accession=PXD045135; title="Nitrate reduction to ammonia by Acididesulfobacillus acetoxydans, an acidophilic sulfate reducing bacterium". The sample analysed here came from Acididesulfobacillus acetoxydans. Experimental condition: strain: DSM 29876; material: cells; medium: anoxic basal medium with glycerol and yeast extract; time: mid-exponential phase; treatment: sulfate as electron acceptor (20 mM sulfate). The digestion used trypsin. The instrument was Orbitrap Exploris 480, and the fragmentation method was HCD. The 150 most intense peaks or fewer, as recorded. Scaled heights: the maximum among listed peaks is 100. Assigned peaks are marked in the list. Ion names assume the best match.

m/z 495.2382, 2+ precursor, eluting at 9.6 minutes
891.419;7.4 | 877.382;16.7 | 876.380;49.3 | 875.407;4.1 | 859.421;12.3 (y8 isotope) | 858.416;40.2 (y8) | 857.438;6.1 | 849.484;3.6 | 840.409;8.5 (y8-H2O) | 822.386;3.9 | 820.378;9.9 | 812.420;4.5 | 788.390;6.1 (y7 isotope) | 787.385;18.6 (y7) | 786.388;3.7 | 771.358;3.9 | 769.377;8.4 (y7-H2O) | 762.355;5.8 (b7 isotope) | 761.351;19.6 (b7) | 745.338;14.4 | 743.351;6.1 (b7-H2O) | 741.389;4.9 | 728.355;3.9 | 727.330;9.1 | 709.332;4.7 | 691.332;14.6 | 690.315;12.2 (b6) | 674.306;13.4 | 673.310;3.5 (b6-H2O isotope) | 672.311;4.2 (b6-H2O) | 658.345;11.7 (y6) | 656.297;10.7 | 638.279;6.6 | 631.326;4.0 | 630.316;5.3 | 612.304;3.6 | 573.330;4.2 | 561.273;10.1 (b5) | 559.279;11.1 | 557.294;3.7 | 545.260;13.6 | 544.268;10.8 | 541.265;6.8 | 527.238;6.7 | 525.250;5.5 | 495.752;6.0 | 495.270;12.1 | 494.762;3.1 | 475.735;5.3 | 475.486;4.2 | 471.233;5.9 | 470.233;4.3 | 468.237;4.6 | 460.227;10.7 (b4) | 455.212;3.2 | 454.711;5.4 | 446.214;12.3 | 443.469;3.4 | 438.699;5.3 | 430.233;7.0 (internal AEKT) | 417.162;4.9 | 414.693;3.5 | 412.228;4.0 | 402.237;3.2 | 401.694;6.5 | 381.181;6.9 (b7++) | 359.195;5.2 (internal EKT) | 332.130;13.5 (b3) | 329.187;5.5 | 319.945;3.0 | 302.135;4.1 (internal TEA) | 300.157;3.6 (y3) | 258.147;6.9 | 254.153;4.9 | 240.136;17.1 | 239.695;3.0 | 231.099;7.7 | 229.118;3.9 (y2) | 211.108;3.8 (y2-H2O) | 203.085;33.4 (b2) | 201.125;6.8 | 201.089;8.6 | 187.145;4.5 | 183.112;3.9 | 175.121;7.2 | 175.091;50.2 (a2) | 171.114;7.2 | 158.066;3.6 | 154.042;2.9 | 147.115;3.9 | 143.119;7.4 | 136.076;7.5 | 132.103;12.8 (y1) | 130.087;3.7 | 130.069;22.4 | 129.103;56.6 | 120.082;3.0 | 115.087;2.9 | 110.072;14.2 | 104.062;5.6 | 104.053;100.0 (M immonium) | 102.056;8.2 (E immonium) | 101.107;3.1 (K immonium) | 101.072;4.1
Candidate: MAEKTEAN[Ammonia-loss]L
Reliability: likely, 75%
Alternatives: nothing close
Precursor neutral mass: 988.462 Da